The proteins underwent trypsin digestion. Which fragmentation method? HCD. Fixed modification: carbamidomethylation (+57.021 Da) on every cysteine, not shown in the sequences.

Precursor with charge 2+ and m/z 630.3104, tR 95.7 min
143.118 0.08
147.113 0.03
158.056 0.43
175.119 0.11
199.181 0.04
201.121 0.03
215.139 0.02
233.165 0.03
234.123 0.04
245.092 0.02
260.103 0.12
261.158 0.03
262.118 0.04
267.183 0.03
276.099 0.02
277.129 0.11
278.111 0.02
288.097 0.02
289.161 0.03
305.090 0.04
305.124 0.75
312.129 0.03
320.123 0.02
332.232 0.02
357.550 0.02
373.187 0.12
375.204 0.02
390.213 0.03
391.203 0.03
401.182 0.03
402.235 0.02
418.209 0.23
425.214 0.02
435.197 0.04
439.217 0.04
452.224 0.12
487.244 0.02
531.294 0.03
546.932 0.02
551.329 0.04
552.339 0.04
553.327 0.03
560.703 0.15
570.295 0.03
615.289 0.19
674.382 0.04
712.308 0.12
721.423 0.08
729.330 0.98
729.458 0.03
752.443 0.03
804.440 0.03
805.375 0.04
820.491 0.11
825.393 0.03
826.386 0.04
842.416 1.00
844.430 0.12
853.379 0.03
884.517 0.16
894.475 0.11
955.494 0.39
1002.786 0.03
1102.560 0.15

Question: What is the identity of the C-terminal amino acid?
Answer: Arginine [R].

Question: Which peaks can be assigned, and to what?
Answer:
y1	175.12
y2	289.16
y3	452.22
y4	615.29
y5	729.33
y6	842.42
y7	955.49
y8	1102.56
b1	158.06
b2	305.12
b3	418.21
b4	531.29
y3-NH3	435.20
y5-NH3	712.31
y6-NH3	825.39
b2-NH3	288.10
b3-NH3	401.18
a2	277.13
a3	390.21
int FL-CO	233.17
int FL	261.16
int NY	278.11

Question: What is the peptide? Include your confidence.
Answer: (carb)-NFLINYYNR
Probability correct: 0.99

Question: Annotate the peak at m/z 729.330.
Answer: m/z 729.330 is labelled y5, which refers to the last 5 residues (NYYNR), charge 1+.

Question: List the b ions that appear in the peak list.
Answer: b1, b2, b3 and b4.

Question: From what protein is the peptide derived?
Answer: Sorting nexin-5 (SNX5, Q9Y5X3), residues 214 to 222.